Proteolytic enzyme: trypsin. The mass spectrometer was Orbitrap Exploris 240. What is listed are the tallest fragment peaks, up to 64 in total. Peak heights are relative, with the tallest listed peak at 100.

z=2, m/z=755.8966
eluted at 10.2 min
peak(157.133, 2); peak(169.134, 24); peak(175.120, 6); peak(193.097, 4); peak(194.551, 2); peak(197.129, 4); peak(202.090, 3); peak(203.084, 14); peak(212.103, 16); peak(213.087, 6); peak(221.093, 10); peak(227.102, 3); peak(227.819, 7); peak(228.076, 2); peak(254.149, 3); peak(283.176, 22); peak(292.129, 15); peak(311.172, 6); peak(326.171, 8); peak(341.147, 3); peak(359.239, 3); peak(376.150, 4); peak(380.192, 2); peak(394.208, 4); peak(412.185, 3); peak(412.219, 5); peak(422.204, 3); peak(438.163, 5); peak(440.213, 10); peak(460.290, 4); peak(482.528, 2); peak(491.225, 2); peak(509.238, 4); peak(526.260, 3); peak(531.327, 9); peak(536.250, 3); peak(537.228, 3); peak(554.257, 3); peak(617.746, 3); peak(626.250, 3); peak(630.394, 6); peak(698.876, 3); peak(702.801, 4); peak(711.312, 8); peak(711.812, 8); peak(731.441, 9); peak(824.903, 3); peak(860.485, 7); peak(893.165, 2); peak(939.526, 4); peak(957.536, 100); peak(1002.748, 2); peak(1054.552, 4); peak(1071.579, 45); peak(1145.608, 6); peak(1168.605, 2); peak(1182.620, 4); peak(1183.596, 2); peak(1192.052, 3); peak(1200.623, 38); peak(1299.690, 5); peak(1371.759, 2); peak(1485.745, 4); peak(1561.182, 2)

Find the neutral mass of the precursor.
1509.779 Da, from (m/z − 1.00728) × 2.

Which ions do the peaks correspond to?
int PV-CO at 169.134; y1 at 175.120; int PV at 197.129; b3 at 212.103; int PE at 227.102; int GPV at 254.149; a4 at 283.176; b4 at 311.172; int PVE at 326.171; int ENP at 341.147; y3 at 359.239; a5 at 412.219; b5-H2O at 422.204; b5 at 440.213; y4 at 460.290; a6 at 526.260; y5 at 531.327; b6-H2O at 536.250; b6-NH3 at 537.228; b6 at 554.257; y6 at 630.394; y13++ at 698.876; y7 at 731.441; y8 at 860.485; y9-H2O at 939.526; y9 at 957.536; y10-NH3 at 1054.552; y10 at 1071.579; y11-H2O at 1182.620; y11-NH3 at 1183.596; y11 at 1200.623; y12 at 1299.690

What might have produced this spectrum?
GGPVENPETVATAIR
Confidence: very strong

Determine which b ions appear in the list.
b3, b4, b5 and b6.